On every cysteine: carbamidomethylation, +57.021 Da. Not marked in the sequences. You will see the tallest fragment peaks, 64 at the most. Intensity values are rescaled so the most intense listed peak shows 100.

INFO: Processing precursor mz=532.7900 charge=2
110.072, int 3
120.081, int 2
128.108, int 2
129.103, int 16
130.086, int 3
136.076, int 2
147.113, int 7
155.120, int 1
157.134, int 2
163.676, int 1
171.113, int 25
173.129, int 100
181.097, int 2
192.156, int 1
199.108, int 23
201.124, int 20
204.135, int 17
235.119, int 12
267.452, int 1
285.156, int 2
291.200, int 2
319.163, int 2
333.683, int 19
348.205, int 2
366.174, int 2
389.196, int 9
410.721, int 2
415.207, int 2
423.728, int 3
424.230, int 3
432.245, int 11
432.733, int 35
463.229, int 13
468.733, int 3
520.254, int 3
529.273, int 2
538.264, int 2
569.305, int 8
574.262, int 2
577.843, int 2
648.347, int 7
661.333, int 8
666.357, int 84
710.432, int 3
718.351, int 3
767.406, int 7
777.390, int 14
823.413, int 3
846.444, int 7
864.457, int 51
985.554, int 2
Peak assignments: [(110.072, "immonium H"), (129.103, "y1-H2O"), (130.086, "y1-NH3"), (147.113, "y1"), (171.113, "int. PT-CO"), (173.129, "a2"), (181.097, "int. PT-H2O"), (199.108, "int. PT"), (201.124, "b2"), (204.135, "y2"), (235.119, "int. PH"), (285.156, "y5++"), (319.163, "y3"), (333.683, "y6++"), (348.205, "int. PHL"), (423.728, "y8-H2O++"), (432.245, "y4"), (432.733, "y8++"), (463.229, "int. PHLD"), (520.254, "int. PHLDG"), (569.305, "y5"), (648.347, "y6-H2O"), (661.333, "int. PTPHLD"), (666.357, "y6"), (767.406, "y7"), (846.444, "y8-H2O"), (864.457, "y8")]
Peptide call: TVPTPHLDGK (firm, 99%)
Chemical formula: C47H77N13O15 | Mass error: -0.7 ppm | Share of listed intensity explained: 88% | Protein match: Peptidyl-prolyl cis-trans isomerase D (PPID, Q08752) | Position in protein: 136-145 | Taxon: Homo sapiens

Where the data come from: Species of origin: Homo sapiens. The experiment used HCD for fragmentation.